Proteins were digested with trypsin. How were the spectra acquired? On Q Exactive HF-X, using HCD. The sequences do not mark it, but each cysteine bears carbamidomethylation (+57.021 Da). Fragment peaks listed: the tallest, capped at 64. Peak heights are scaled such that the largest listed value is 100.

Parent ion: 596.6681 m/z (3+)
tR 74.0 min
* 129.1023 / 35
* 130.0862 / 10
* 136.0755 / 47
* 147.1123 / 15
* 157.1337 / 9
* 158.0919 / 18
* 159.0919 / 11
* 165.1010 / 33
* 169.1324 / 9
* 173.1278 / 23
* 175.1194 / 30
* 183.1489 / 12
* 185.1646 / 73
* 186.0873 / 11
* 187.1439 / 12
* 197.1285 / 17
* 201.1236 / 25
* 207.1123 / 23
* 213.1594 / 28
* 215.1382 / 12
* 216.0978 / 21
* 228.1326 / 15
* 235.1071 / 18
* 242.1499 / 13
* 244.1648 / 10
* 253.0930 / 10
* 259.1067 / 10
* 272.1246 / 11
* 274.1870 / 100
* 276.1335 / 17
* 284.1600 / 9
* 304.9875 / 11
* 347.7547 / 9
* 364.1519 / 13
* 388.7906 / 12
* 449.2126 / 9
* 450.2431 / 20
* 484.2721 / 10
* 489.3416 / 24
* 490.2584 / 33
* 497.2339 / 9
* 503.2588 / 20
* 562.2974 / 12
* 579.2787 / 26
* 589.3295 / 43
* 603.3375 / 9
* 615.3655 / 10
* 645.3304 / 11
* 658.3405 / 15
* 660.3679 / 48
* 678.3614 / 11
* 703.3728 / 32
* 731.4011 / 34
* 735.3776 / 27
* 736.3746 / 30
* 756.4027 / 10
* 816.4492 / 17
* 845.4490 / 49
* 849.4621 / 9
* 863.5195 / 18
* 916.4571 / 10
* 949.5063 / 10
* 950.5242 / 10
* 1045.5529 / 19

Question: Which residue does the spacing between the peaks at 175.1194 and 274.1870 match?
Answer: They sit 99.0676 apart, and that matches valine (V) (residue mass 99.0684).

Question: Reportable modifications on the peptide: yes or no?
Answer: No reportable modification.

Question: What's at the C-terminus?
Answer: R = arginine.

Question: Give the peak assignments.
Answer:
158.0919: y1-NH3
175.1194: y1
185.1646: a2
213.1594: b2
242.1499: internal AAV
274.1870: y2
484.2721: b5-H2O
490.2584: y4
589.3295: y5
615.3655: b6
660.3679: y6
678.3614: y13-H2O++
731.4011: y7
845.4490: y8
1045.5529: y10

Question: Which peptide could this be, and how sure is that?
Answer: {"VITTSLQSLNAAVTDVR": "very strong"}

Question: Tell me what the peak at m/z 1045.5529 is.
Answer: m/z 1045.5529, ion y10, the last 10 residues (SLNAAVTDVR), charge 1+.